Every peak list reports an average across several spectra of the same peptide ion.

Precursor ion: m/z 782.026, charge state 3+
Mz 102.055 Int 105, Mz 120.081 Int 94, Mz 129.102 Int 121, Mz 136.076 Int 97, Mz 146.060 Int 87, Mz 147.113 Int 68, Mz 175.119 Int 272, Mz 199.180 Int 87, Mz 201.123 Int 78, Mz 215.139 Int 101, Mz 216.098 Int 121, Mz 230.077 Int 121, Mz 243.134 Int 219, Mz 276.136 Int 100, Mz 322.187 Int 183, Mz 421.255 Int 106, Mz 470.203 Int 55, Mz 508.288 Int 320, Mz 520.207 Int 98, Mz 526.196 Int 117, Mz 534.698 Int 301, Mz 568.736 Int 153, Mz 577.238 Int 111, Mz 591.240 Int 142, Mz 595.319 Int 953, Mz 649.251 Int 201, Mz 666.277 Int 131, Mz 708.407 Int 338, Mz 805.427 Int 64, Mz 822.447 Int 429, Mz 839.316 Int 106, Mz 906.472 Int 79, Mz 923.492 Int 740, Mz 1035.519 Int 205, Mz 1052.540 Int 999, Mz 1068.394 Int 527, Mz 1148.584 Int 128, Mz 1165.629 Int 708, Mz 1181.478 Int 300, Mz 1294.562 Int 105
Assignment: M[Oxidation]KDEEWN[Deamidated]DIIETN[Deamidated]LSSVFR (99%)
Modified residues: oxidation on M1, deamidation on N7 and deamidation on N13; Molecular formula: C101H154N24O38S; Backbone bonds with an ion: 9 of 18; Organism: Escherichia coli
Fragment annotation:
102.06 → imm E
120.08 → imm F
175.12 → y(1)
276.14 → b(2)
322.19 → y(2)
421.26 → y(3)
508.29 → y(4)
520.21 → b(4)
595.32 → y(5)
649.25 → b(5)
708.41 → y(6)
805.43 → y(7)-H2O
906.47 → y(8)-H2O
1035.52 → y(9)-H2O
1148.58 → y(10)-H2O

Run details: The sample analysed here came from Escherichia coli. Fragmentation: HCD.